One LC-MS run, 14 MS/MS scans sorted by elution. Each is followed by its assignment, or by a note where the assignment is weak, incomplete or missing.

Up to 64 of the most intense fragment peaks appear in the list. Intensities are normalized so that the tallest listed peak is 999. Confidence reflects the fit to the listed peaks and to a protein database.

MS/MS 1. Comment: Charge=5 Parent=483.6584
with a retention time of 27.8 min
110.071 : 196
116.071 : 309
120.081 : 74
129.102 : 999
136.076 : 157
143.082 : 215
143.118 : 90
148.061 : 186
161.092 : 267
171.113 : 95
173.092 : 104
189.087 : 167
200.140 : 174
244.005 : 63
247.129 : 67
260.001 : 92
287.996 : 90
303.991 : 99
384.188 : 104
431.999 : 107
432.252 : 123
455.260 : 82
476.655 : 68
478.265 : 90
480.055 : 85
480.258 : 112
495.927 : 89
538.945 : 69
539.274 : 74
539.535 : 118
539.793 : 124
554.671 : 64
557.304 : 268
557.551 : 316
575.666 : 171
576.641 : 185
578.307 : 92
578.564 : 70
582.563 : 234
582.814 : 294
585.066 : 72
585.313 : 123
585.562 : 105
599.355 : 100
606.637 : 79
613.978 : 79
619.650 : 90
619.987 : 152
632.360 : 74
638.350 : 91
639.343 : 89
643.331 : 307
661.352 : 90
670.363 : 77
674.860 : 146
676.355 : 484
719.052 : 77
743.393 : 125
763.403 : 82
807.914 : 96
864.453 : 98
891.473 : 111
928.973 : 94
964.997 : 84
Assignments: 148.061 = y1 +E; 247.129 = y2 +V; 632.360 = y5 +KEK; 763.403 = y6 +M; 639.343 = y10++; 674.860 = y11++ +A; 743.393 = y12++ +H; 495.927 = y12+++; 807.914 = y13++ +E; 538.945 = y13+++; 864.453 = y14++ +I; 576.641 = y14+++; 928.973 = y15++ +E; 619.650 = y15+++; 643.331 = y16+++ +A; 676.355 = y17+++ +V; 719.052 = y18+++ +K; 189.087 = b2 +ST; 161.092 = a2; 480.055 = p-H2O^5; 480.258 = p-NH3^5; 110.071 = imm(H); 619.987 = y15+++ iso1
Interpretation: STAKVAEIEHAEKEKMKEKVE
Est. probability: 99%
Calculated monoisotopic mass: 2413.2523 Da
Precursor mass error: +1.4 ppm
Explained intensity: 36%
Bonds covered: 14 of 20
Protein: T-complex protein 1 subunit beta (CCT2, P78371)
Residues: 260-280
Species: Homo sapiens
Measured neutral mass: 2413.256 Da
Order taken from the database: S1-T2, E12-K15, K17-K19

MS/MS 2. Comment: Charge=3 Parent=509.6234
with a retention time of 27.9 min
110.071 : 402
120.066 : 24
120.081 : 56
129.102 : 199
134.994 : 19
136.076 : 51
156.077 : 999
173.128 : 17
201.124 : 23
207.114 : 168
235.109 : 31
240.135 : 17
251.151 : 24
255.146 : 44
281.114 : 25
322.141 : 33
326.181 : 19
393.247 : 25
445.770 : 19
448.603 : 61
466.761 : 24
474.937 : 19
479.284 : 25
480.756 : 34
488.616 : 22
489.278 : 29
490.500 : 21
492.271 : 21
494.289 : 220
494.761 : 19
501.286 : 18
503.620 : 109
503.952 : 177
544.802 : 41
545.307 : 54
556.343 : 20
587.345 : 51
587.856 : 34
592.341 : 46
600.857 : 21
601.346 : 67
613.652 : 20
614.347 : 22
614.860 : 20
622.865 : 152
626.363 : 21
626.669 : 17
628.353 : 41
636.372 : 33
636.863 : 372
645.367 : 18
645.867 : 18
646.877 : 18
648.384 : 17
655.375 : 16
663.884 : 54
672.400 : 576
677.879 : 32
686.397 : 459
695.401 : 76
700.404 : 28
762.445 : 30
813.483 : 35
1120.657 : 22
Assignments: 156.077 = y1 +H; 255.146 = y2 +V; 326.181 = y3 +A; 646.877 = y11++; 235.109 = b2 +SF; 480.756 = b8++; 544.802 = b9++ +K; 601.346 = b10++ +I; 636.863 = b11++ +A; 686.397 = b12++ +V; 592.341 = b10-H2O++; 628.353 = b11-NH3++; 677.879 = b12-NH3++; 207.114 = a2; 503.620 = p-H2O+++; 503.952 = p-NH3+++; 110.071 = imm(H); 120.081 = imm(F); 545.307 = b9++ iso1
Interpretation: SFGIRRNEKIAVH
Est. probability: 99%
Calculated monoisotopic mass: 1525.8477 Da
Precursor mass error: +0.4 ppm
Explained intensity: 58%
Bonds covered: 6 of 12
Protein: Large ribosomal subunit protein uL5 (RPL11, P62913)
Residues: 59-71
Species: Homo sapiens
Measured neutral mass: 1525.848 Da
Order taken from the database: S1-F2, G3-E8

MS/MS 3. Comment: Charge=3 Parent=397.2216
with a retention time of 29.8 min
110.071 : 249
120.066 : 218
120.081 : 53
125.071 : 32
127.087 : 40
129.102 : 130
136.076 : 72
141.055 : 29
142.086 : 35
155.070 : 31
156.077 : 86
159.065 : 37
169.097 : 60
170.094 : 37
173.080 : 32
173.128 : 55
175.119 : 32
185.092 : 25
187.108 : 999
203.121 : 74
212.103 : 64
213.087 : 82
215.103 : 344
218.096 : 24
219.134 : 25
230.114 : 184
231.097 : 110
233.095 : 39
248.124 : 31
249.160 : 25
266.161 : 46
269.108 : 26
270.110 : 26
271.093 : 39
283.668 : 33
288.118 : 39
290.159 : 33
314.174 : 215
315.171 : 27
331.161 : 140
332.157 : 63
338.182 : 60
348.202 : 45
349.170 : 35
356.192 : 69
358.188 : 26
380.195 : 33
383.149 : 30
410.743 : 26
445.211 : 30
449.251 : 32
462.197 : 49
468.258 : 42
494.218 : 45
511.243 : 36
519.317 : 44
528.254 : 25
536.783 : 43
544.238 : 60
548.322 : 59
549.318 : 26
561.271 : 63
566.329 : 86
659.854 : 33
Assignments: 219.134 = y2 +TV; 356.192 = y3 +H; 566.329 = y5 +PL; 283.668 = y5++; 383.149 = b3 +NMH; 511.243 = b4 +K; 338.182 = y3-H2O; 548.322 = y5-H2O; 494.218 = b4-NH3; 218.096 = a2; 110.071 = imm(H)
Interpretation: NMHKIPLHTV
Est. probability: 99%
Calculated monoisotopic mass: 1188.6437 Da
Precursor mass error: -0.7 ppm
Explained intensity: 15%
Bonds covered: 5 of 9
Protein: Double-strand break repair protein MRE11 (MRE11, P49959)
Residues: 295-304
Species: Homo sapiens
Measured neutral mass: 1188.643 Da
Order taken from the database: N1-H3, P6-L7, T9-V10

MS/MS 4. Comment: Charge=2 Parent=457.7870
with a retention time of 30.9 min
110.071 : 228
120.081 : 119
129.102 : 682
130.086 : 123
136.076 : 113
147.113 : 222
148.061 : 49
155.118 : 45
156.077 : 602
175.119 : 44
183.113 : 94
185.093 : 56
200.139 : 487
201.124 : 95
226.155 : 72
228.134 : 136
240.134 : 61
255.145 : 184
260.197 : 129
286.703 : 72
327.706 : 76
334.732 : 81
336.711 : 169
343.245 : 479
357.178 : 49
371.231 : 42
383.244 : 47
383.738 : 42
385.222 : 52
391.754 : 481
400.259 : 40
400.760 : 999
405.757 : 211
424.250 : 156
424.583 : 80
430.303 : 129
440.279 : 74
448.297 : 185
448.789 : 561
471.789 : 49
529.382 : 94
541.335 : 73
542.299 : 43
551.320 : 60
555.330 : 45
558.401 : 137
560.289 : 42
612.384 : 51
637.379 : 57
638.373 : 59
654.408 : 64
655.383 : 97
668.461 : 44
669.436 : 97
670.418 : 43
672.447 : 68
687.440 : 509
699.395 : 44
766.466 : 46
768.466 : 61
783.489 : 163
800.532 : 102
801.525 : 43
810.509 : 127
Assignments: 147.113 = y1 +K; 260.197 = y2 +L; 430.303 = y4 +GL; 558.401 = y5 +K; 687.440 = y6 +E; 800.532 = y7 +L; 400.760 = y7++; 228.134 = b2 +NL; 357.178 = b3 +E; 542.299 = b5 +KG; 655.383 = b6 +L; 768.466 = b7 +L; 129.102 = y1-H2O; 130.086 = y1-NH3; 669.436 = y6-H2O; 670.418 = y6-NH3; 783.489 = y7-NH3; 391.754 = y7-H2O++; 637.379 = b6-H2O; 200.139 = a2; 448.789 = p-H2O++; 371.231 = LEK internal
Interpretation: NLEKGLLK
Est. probability: 99%
Calculated monoisotopic mass: 913.5597 Da
Precursor mass error: -0.2 ppm
Explained intensity: 55%
Bonds covered: 7 of 7
Protein: Chloride intracellular channel protein 1 (CLIC1, O00299)
Residues: 128-135
Species: Homo sapiens
Measured neutral mass: 913.559 Da
Order taken from the database: none

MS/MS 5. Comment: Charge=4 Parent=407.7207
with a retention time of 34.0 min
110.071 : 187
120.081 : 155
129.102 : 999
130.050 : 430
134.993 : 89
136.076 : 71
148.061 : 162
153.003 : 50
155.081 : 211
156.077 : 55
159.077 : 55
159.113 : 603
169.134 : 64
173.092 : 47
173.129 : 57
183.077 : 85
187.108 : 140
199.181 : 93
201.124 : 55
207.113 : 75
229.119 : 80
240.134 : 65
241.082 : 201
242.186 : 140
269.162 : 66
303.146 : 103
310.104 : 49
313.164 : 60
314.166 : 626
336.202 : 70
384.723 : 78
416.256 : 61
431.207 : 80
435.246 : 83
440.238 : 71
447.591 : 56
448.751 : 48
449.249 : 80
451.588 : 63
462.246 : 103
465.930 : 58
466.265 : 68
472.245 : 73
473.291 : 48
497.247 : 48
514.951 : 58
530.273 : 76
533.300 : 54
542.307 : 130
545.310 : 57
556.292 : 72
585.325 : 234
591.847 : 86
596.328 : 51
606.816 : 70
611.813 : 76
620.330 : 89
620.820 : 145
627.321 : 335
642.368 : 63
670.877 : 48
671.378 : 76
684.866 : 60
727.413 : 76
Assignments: 269.162 = y2 +HL; 727.413 = y7; 542.307 = y10++ +EKV; 591.847 = y11++ +V; 642.368 = y12++ +T; 670.877 = y13++ +G; 447.591 = y13+++; 183.077 = b2-H2O; 173.092 = a2; 110.071 = imm(H); 671.378 = y13++ iso1
Interpretation: EASGTVEKVGSSVKHL
Est. probability: 90%
Calculated monoisotopic mass: 1626.8577 Da
Precursor mass error: -2.5 ppm
Explained intensity: 11%
Bonds covered: 6 of 15
Protein: Sorbitol dehydrogenase (SORD, Q00796)
Residues: 71-86
Species: Homo sapiens
Measured neutral mass: 1626.854 Da
Order taken from the database: E1-S3, E7-V9, G10-K14, H15-L16

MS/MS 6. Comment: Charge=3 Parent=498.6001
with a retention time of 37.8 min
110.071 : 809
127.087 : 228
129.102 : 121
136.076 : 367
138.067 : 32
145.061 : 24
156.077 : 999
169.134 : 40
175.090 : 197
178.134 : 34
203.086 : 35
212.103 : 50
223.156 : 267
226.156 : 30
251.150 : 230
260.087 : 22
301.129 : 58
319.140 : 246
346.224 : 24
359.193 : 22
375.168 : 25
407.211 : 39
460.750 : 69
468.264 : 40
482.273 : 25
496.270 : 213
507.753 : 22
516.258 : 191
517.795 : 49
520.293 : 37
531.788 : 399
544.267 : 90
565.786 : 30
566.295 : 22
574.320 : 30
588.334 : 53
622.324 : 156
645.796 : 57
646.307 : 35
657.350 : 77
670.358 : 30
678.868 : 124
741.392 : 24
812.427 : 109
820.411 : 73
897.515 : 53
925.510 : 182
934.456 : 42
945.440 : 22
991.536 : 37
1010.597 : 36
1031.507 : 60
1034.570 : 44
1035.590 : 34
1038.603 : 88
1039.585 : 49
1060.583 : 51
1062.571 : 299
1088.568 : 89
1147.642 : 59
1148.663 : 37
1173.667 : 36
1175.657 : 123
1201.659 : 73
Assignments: 156.077 = y1 +H; 319.140 = y2 +Y; 565.786 = y10++; 622.324 = y11++ +I; 678.868 = y12++ +L; 251.150 = b2 +HL; 460.750 = b8++; 991.536 = b9 +A; 496.270 = b9++; 1062.571 = b10 +A; 531.788 = b10++; 1175.657 = b11 +I; 588.334 = b11++; 138.067 = y1-H2O; 301.129 = y2-H2O; 670.358 = y12-NH3++; 346.224 = b3-H2O; 223.156 = a2; 1034.570 = a10; 110.071 = imm(H); 136.076 = imm(Y)
Interpretation: HLIAREAEAAIYH
Est. probability: 99%
Calculated monoisotopic mass: 1492.7787 Da
Precursor mass error: -0.1 ppm
Explained intensity: 63%
Bonds covered: 8 of 12
Protein: Pyruvate kinase PKM (PKM, P14618)
Residues: 379-391
Species: Homo sapiens
Measured neutral mass: 1492.778 Da
Order taken from the database: A4-E8
Apparently also in the isolation window: AMSGDPNYLHRMT/3 at m/z 498.23, with 203.086 = b2; 407.211 = y3; 544.267 = y4; 657.350 = y5; 820.411 = y6; 934.456 = y7; 1031.507 = y8

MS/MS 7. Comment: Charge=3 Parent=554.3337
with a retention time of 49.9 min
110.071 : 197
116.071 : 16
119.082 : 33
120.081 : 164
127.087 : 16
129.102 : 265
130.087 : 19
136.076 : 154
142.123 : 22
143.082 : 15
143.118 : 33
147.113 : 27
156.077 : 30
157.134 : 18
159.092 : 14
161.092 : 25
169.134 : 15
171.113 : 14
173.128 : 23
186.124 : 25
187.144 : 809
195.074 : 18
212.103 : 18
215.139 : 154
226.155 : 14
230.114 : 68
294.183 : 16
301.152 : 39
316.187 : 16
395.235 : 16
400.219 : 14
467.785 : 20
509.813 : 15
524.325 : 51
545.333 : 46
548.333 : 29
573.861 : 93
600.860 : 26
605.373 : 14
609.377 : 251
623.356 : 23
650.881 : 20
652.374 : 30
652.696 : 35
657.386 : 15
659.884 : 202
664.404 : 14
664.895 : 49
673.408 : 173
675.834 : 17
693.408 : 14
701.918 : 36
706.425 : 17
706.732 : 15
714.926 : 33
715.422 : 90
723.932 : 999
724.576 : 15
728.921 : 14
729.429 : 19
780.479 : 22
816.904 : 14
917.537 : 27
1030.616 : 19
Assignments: 147.113 = y1 +K; 467.785 = y7++; 524.325 = y8++ +I; 573.861 = y9++ +V; 609.377 = y10++ +A; 673.408 = y11++ +Q; 723.932 = y12++ +T; 780.479 = y13++ +I; 215.139 = b2 +TI; 316.187 = b3 +T; 129.102 = y1-H2O; 130.087 = y1-NH3; 657.386 = y5-NH3; 917.537 = y7-NH3; 1030.616 = y8-NH3; 600.860 = y10-NH3++; 664.404 = y11-H2O++; 664.895 = y11-NH3++; 714.926 = y12-H2O++; 715.422 = y12-NH3++; 187.144 = a2; 548.333 = p-H2O+++; 143.118 = AV-CO internal; 171.113 = AV internal; 212.103 = TQ-H2O internal; 230.114 = TQ internal; 301.152 = TQA internal; 400.219 = TQAV internal; 120.081 = imm(F)
Interpretation: TITQAVIFINTRRK
Est. probability: 50%
Runners-up: TITQAVIFLNTRRK (50%)
Measured neutral mass: 1659.979 Da

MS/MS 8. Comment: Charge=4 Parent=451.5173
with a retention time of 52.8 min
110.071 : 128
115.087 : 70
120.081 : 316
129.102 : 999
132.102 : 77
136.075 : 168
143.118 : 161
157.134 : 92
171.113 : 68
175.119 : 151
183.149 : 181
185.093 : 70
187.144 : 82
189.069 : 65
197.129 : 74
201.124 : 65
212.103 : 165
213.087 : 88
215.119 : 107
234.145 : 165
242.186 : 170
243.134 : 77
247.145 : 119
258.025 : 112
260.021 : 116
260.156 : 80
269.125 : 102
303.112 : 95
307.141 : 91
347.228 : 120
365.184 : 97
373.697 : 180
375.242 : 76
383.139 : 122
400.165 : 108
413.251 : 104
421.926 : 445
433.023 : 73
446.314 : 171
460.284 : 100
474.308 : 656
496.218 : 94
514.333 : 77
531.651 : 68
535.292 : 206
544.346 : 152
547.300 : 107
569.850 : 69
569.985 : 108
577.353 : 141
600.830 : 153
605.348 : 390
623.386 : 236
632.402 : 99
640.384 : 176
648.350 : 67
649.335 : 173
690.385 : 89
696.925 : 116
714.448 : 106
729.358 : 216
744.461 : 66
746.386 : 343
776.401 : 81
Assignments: 132.102 = y1 +I; 744.461 = y6; 514.333 = y9++ +LAV; 547.300 = b5; 648.350 = b6 +T; 776.401 = b7 +Q; 243.134 = y2-H2O; 569.850 = y10-NH3++; 120.081 = imm(F)
Interpretation: AFRTATQLAVNKIKEI
Est. probability: 90%
Calculated monoisotopic mass: 1802.0414 Da
Precursor mass error: -0.7 ppm
Explained intensity: 10%
Bonds covered: 5 of 15
Protein: T-complex protein 1 subunit eta (CCT7, Q99832)
Residues: 124-139
Species: Homo sapiens
Measured neutral mass: 1802.040 Da
Order taken from the database: A1-A5, L8-V10, N11-E15

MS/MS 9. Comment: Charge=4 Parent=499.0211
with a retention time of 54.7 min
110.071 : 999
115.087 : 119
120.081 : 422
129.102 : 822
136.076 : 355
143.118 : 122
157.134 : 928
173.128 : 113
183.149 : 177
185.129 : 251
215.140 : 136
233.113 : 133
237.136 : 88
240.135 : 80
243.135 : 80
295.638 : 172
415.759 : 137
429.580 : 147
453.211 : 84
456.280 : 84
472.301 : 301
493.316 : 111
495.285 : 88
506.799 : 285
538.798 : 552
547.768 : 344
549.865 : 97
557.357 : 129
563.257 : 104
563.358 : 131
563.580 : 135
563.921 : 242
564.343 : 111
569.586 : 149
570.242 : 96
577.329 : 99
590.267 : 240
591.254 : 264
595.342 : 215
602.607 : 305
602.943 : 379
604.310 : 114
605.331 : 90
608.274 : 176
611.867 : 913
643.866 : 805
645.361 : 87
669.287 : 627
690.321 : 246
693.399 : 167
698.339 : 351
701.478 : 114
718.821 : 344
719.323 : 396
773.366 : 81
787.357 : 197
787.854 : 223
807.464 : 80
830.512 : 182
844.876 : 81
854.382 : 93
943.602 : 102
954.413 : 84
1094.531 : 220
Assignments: 495.285 = y8++; 538.798 = y9++ +S; 595.342 = y10++ +L; 643.866 = y11++ +P; 429.580 = y11+++; 693.399 = y12++ +V; 608.274 = b5; 506.799 = y9-CH4SO++; 611.867 = y11-CH4SO++; 453.211 = b4-H2O; 590.267 = b5-H2O; 591.254 = b5-NH3; 295.638 = b5-H2O++; 690.321 = b6-NH3; 110.071 = imm(H)
Interpretation: QNVEHVPLSLDRAM(+15.99)RLV
Est. probability: 90%
Calculated monoisotopic mass: 1992.0575 Da
Precursor mass error: -1.1 ppm
Explained intensity: 34%
Bonds covered: 5 of 16
Protein: Proteasome subunit beta type-1 (PSMB1, P20618)
Residues: 187-203
Species: Homo sapiens
Measured neutral mass: 1992.055 Da
Order taken from the database: Q1-H5, L10-V17

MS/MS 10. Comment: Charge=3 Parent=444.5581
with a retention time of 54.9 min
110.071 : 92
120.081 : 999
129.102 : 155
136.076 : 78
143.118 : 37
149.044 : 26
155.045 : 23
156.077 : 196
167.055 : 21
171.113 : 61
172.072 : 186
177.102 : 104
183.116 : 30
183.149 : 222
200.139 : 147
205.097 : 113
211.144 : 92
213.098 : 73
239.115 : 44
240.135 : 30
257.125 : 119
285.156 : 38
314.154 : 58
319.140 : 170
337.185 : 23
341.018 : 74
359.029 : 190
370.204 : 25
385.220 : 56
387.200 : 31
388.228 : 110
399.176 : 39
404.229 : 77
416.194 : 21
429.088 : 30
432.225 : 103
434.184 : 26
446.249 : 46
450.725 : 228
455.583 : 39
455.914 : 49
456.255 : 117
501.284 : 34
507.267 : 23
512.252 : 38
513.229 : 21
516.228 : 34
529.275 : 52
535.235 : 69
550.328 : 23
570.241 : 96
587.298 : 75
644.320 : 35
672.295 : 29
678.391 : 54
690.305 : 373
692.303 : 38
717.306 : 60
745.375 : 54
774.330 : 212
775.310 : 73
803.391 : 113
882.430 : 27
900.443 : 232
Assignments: 156.077 = y1 +H; 257.125 = y2 +T; 385.220 = y3 +K; 456.255 = y4 +A; 587.298 = y5 +M; 690.305 = y6 +C; 803.391 = y7 +I; 900.443 = y8 +P; 450.725 = y8++; 507.267 = y9++ +L; 205.097 = b2 +FG; 319.140 = b3 +N; 432.225 = b4 +L; 529.275 = b5 +P; 745.375 = b7 +IC; 239.115 = y2-H2O; 672.295 = y6-H2O; 882.430 = y8-H2O; 512.252 = b5-NH3; 177.102 = a2; 404.229 = a4; 501.284 = a5; 172.072 = GN internal; 183.149 = LP-CO internal; 200.139 = AK internal; 211.144 = LP internal; 285.156 = GNL internal; 314.154 = PIC internal; 516.228 = PICMA internal; 110.071 = imm(H); 120.081 = imm(F)
Interpretation: FGNLPICMAKTH
Est. probability: 99%
Calculated monoisotopic mass: 1330.6526 Da
Precursor mass error: -0.1 ppm
Explained intensity: 69%
Bonds covered: 10 of 11
Measured neutral mass: 1330.652 Da
Order taken from the database: F1-G2

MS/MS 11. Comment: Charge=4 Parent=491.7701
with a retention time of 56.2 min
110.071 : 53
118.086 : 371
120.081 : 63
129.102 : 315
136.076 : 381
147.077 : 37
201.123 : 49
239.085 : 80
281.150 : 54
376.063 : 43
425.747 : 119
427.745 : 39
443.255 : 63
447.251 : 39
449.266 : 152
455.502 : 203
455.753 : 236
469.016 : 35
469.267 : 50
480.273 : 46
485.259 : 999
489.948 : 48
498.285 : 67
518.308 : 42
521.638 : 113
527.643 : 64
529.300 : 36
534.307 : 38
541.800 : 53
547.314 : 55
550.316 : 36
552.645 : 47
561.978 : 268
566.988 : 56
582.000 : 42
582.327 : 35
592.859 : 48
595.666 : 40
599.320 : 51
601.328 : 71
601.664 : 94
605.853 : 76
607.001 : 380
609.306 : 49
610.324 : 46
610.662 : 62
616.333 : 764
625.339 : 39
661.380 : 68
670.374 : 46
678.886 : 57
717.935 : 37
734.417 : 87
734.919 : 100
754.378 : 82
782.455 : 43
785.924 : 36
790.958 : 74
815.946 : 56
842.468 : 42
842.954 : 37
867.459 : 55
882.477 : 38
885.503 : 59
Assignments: 118.086 = y1 +V; 281.150 = y2 +Y; 625.339 = y5 +KLC; 754.378 = y6 +E; 882.477 = y7 +K; 498.285 = y8++ +I; 599.320 = b5; 427.745 = b7++ +VR; 485.259 = b8++ +D; 541.800 = b9++ +I; 605.853 = b10++ +K; 670.374 = b11++ +E; 447.251 = b11+++; 734.417 = b12++ +K; 489.948 = b12+++; 790.958 = b13++ +L; 527.643 = b13+++; 842.468 = b14++ +C; 561.978 = b14+++; 616.333 = b15+++ +Y; 782.455 = b13-NH3++; 136.076 = imm(Y); 734.919 = b12++ iso1
Interpretation: AEREIVRDIKEKLCYV
Est. probability: 99%
Calculated monoisotopic mass: 1963.0561 Da
Precursor mass error: -2.4 ppm
Explained intensity: 54%
Bonds covered: 10 of 15
Measured neutral mass: 1963.051 Da
Order taken from the database: A1-I5, V6-R7

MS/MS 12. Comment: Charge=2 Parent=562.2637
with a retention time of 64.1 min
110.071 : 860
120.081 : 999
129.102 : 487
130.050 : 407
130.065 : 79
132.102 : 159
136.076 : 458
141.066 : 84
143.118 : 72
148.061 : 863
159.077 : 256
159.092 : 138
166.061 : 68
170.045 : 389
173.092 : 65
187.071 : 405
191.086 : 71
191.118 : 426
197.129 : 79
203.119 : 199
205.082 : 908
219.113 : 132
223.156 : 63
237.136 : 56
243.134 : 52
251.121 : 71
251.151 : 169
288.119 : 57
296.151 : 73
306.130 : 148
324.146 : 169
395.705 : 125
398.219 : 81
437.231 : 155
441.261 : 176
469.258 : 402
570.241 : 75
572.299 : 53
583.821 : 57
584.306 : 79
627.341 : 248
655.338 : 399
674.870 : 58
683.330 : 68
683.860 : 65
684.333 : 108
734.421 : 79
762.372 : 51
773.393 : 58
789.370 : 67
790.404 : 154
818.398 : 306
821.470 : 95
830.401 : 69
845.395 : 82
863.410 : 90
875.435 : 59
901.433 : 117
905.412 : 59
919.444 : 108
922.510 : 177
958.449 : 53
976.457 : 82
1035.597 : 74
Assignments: 148.061 = y1 +E; 205.082 = y2 +G; 306.130 = y3 +T; 905.412 = y7; 219.113 = b2 +AF; 469.258 = b4 +LH; 655.338 = b5 +W; 818.398 = b6 +Y; 919.444 = b7 +T; 976.457 = b8 +G; 130.050 = y1-H2O; 187.071 = y2-H2O; 288.119 = y3-H2O; 901.433 = b7-H2O; 958.449 = b8-H2O; 191.118 = a2; 441.261 = a4; 627.341 = a5; 790.404 = a6; 141.066 = TG-H2O internal; 159.077 = TG internal; 223.156 = LH-CO internal; 251.151 = LH internal; 296.151 = HW-CO internal; 324.146 = HW internal; 398.219 = FLH internal; 437.231 = LHW internal; 110.071 = imm(H); 120.081 = imm(F); 136.076 = imm(Y); 159.092 = imm(W)
Interpretation: AFLHWYTGE
Est. probability: 99%
Calculated monoisotopic mass: 1122.5134 Da
Precursor mass error: -0.5 ppm
Explained intensity: 72%
Bonds covered: 6 of 8
Measured neutral mass: 1122.513 Da
Order taken from the database: A1-F2, L3-H4

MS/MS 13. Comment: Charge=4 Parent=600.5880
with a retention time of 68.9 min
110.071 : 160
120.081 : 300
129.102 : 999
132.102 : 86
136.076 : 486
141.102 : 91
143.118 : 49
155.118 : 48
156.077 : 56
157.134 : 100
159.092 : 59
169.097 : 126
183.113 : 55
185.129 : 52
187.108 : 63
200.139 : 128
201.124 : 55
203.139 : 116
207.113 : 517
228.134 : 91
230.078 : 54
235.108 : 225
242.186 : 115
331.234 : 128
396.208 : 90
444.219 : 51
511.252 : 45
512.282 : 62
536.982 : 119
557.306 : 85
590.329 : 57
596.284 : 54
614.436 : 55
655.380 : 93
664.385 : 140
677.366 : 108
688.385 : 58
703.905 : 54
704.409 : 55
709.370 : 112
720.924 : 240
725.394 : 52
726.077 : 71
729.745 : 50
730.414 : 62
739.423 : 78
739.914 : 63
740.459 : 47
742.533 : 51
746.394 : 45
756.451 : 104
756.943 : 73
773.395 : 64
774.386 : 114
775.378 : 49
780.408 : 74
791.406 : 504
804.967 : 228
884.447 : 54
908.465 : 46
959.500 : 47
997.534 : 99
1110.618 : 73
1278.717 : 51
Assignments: 132.102 = y1 +L; 203.139 = y2 +A; 331.234 = y3 +K; 664.385 = y12++; 720.924 = y13++ +L; 756.451 = y14++ +A; 804.967 = y15++ +P; 536.982 = y15+++; 235.108 = b2 +AY; 590.329 = b5 +IKN; 677.366 = b6 +S; 791.406 = b7 +N; 396.208 = b7++; 959.500 = b9 +PA; 185.129 = y2-H2O; 655.380 = y12-H2O++; 773.395 = b7-H2O; 774.386 = b7-NH3; 884.447 = b16-H2O++; 207.113 = a2; 141.102 = PA-CO internal; 169.097 = PA internal; 200.139 = KA internal; 228.134 = LN internal; 230.078 = ND internal; 242.186 = IK internal; 444.219 = KNSN internal; 511.252 = PALND internal; 136.076 = imm(Y)
Interpretation: AYIKNSNPALNDNLEKGLLKAL
Est. probability: 99%
Calculated monoisotopic mass: 2398.3220 Da
Precursor mass error: +0.4 ppm
Explained intensity: 55%
Bonds covered: 10 of 21
Protein: Chloride intracellular channel protein 1 (CLIC1, O00299)
Residues: 116-137
Species: Homo sapiens
Measured neutral mass: 2398.323 Da
Order taken from the database: A1-Y2, I3-N5, N11-L19

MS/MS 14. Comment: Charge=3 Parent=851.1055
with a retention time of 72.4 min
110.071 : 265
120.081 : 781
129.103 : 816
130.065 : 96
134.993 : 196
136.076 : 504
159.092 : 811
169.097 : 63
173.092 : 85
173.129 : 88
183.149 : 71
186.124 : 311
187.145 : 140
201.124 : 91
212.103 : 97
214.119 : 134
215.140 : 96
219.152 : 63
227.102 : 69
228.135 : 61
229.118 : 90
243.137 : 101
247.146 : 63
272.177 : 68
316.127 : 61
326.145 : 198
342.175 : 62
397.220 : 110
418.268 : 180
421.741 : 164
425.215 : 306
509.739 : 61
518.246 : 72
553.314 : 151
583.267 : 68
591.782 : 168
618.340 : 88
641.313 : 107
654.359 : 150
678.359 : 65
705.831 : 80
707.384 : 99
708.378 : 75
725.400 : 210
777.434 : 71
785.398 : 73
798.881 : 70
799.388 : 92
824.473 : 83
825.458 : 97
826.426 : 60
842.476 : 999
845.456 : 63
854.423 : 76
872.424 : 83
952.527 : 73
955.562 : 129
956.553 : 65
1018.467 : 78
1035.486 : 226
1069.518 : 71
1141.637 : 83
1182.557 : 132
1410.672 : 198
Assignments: 418.268 = y4; 842.476 = y8; 421.741 = y8++; 955.562 = y9 +I; 1141.637 = y10 +W; 214.119 = b2 +NV; 342.175 = b3 +Q; 785.398 = b7; 872.424 = b8 +S; 1035.486 = b9 +Y; 518.246 = b9++; 1182.557 = b10 +F; 591.782 = b10++; 641.313 = b11++ +V; 1410.672 = b12 +E; 705.831 = b12++; 798.881 = b13++ +W; 201.124 = y4-NH3++; 824.473 = y8-H2O; 825.458 = y8-NH3; 854.423 = b8-H2O; 1018.467 = b9-NH3; 509.739 = b9-NH3++; 583.267 = b10-NH3++; 186.124 = a2; 173.092 = TA internal; 212.103 = PN internal; 219.152 = FV-CO internal; 228.135 = VQ internal; 229.118 = VE internal; 247.146 = FV internal; 326.145 = PNN internal; 425.215 = PNNV internal; 553.314 = PNNVK internal; 654.359 = PNNVKT internal; 120.081 = imm(F); 136.076 = imm(Y); 159.092 = imm(W); 799.388 = b13++ iso1
Interpretation: NVQNKNSSYFVEWIPNNVKTAV
Est. probability: 99%
Calculated monoisotopic mass: 2550.2867 Da
Precursor mass error: +3.1 ppm
Explained intensity: 70%
Bonds covered: 11 of 21
Measured neutral mass: 2550.295 Da
Order taken from the database: N1-V2, N4-S7, P15-V18, K19-V22

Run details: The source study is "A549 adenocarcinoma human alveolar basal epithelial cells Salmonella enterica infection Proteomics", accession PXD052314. Species in the dataset: Escherichia coli and Homo sapiens. Conditions of this sample: strain: A549; material: cells. The experiment did not involve protease digestion of the sample. How were the spectra acquired? On Orbitrap Exploris 480, using HCD.